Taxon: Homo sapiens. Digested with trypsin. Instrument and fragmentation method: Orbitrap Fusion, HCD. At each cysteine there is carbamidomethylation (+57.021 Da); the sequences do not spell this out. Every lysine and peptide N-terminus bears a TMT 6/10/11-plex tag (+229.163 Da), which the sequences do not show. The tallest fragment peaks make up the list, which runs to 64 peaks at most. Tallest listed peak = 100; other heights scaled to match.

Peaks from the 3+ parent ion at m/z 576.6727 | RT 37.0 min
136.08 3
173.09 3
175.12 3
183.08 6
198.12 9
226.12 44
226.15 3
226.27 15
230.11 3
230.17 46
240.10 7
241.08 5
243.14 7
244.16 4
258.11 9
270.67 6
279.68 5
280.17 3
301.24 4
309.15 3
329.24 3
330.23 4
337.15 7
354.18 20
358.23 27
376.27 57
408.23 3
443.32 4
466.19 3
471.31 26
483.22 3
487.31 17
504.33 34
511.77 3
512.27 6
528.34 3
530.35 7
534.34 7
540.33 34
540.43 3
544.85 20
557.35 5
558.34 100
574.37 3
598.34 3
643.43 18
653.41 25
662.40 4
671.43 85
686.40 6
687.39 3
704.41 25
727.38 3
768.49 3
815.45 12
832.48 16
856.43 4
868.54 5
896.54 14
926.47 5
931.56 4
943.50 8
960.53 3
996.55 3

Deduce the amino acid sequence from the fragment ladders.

The precursor has m/z 576.6727 and charge 3+, which gives a neutral mass of 1726.996 Da.

Series: y; read from: C-terminus; start: water plus a proton (19.018):
y1 376.27: +357.25 = K(+229.16)
y2 504.33: +128.06 = Q
y4 704.41: +200.08 = a gap that could be A + E
y5 832.48: +128.07 = Q
y6 960.53: +128.05 = Q
Step from the final y ion to the whole peptide (MH+): 767.47 = an unassigned stretch

Reading from the N-terminal end, the b series starts at a proton (1.007):
b1 358.23: +357.22 = Q with the terminal +229.16
b2 471.31: +113.08 = L/I
b3 558.34: +87.03 = S
b4 671.43: +113.09 = L/I
b6 896.54: +225.11 = a gap that could be P + Q

Given the precursor mass, the b ion at 671.43 and the y ion at 960.53 break bonds that are 97.05 apart: P

Together the steps give QLSLPQQ{200.08}QK, with each open stretch written as its mass. Leu and Ile weigh the same, so both are written L.

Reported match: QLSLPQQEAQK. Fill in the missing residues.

200.08 Da is EA, whose residues add up to 200.080.
Calculated mass 1726.998 Da; observed 1726.996 Da.

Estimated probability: 0.99
Assigned peaks:
  198.12 int. PQ-CO
  226.12 int. PQ
  230.11 int. QE-CO
  230.17 tag ion
  240.10 int. QE-H2O
  244.16 y2-NH3++
  258.11 int. QE
  279.68 y3-NH3++
  330.23 a1
  354.18 int. PQQ
  358.23 b1
  376.27 y1
  443.32 a2
  471.31 b2
  483.22 int. PQQE
  487.31 y2-NH3
  504.33 y2
  530.35 a3
  540.33 b3-H2O
  558.34 b3
  643.43 a4
  653.41 b4-H2O
  671.43 b4
  686.40 y4-H2O
  687.39 y4-NH3
  704.41 y4
  815.45 y5-NH3
  832.48 y5
  868.54 a6
  896.54 b6
  943.50 y6-NH3
  960.53 y6